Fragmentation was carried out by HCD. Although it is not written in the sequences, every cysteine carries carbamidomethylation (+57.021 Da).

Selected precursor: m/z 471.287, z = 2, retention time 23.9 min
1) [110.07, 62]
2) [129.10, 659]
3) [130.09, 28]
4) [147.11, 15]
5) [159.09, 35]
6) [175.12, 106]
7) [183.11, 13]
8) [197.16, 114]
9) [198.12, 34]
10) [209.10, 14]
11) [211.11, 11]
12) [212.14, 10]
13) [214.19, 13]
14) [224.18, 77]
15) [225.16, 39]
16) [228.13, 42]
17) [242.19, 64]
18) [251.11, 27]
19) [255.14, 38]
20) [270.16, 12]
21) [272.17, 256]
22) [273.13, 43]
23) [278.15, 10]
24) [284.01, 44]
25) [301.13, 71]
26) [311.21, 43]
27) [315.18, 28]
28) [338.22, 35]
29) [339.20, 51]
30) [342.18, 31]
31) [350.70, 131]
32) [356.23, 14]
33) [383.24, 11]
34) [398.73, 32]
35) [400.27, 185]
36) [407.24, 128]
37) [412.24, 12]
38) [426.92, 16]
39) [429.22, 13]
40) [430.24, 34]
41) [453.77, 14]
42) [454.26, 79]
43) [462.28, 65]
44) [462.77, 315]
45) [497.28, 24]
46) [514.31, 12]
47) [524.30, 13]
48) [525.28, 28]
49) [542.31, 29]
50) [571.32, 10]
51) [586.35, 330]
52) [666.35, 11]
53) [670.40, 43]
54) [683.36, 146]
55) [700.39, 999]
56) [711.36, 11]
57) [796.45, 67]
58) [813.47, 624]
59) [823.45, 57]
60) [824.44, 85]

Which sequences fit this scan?
KLNWKPR, firm, 99%

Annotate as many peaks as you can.
700.39 y5, 813.47 y6, 586.35 y4, 462.77 p-NH3++, 272.17 y2, 400.27 y3, 683.36 y5-NH3, 350.70 y5++, 407.24 y6++, 175.12 y1, 224.18 b2-H2O, 301.13 int. NW, 796.45 y6-NH3, 462.28 p-H2O++, 242.19 b2, 339.20 b3-NH3, 273.13 int. NW-CO, 670.40 b5, 228.13 int. LN, 225.16 b2-NH3, 255.14 y2-NH3, 159.09 Imm-W, 338.22 b3-H2O, 398.73 y6-NH3++, 342.18 y5-NH3++, 542.31 b4, 525.28 b4-NH3, 315.18 int. WK, 356.23 b3, 214.19 a2, 524.30 b4-H2O, 429.22 int. NWK, 412.24 int. WKP, 514.31 a4, 383.24 y3-NH3

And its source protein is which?
GDP-mannose 4,6 dehydratase (GMDS, O60547), residues 342 to 348.

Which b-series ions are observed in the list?
b2, b3, b4 and b5.

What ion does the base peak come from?
At m/z 700.39 the ion is y5, which denotes the last 5 residues (NWKPR), charge 1+.

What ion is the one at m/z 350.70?
The m/z 350.70 peak is y5++, meaning the last 5 residues (NWKPR), charge 2+.